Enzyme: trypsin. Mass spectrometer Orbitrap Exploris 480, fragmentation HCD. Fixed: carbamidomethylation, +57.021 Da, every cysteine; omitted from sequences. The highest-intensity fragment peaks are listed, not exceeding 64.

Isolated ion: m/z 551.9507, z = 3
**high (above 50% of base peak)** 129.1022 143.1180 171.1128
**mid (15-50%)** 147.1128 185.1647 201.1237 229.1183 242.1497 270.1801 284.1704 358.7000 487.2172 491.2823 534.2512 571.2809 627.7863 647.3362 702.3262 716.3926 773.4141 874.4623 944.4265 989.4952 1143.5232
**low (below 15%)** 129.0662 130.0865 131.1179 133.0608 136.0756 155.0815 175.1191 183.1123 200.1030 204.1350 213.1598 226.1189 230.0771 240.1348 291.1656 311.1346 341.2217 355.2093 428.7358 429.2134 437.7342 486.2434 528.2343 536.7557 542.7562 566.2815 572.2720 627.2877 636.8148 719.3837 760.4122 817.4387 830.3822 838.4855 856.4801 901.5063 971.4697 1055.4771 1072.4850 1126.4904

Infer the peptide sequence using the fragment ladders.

The uncharged mass of the precursor at m/z 551.9507 (3+) is 1652.830 Da.

Series: y; read from: C-terminus; start: water plus a proton (19.018):
y1 147.1128: +128.0950 = K
y2 284.1704: +137.0576 = H
y3 355.2093: +71.0389 = A
y5 571.2809: +216.0716 = possibly D + T, or E + S (order not shown)
y6 702.3262: +131.0453 = M
y7 830.3822: +128.0560 = Q
y8 944.4265: +114.0443 = N
y9 1072.4850: +128.0585 = Q
y10 1143.5232: +71.0382 = A
Between the last y ion and the whole peptide (MH+): 510.31 = a stretch of undetermined residues

b series, reading in from the N-terminus, initial value a proton (1.007):
b2 171.1128: +170.1055 = possibly A + V, or G + L/I (order not shown)
b3 270.1801: +99.0673 = V

From b 270.1801, y 1143.5232 and the neutral mass: 241.14 = possibly L/I + Q (order not shown)

So far the sequence reads <170.1055>V<241.14>AQNQM<216.0716>AHK, with masses in place of the unread parts.

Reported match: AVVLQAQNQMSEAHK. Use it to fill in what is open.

AV accounts for the 170.1055 gap (calc. 170.106).
LQ accounts for the 241.14 gap (calc. 241.143).
SE accounts for the 216.0716 gap (calc. 216.075).
Calculated mass 1652.830 Da; observed 1652.830 Da.

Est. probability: 99%
What each peak is:
m/z 147.1128: y1
m/z 284.1704: y2
m/z 355.2093: y3
m/z 571.2809: y5
m/z 702.3262: y6
m/z 830.3822: y7
m/z 944.4265: y8
m/z 1072.4850: y9
m/z 1143.5232: y10
m/z 171.1128: b2
m/z 270.1801: b3
m/z 129.1022: y1-H2O
m/z 130.0865: y1-NH3
m/z 528.2343: y9-NH3^2
m/z 1126.4904: y10-NH3
m/z 627.2877: y11-H2O^2
m/z 627.7863: y11-NH3^2
m/z 143.1180: a2
Further peaks fit a co-eluting peptide: LDTGPQSLSGK (2+, m/z 551.79): y2 204.1350, b2 229.1183, y3 291.1656, y5 491.2823, y7 716.3926, y8 773.4141, y9 874.4623, y10 989.4952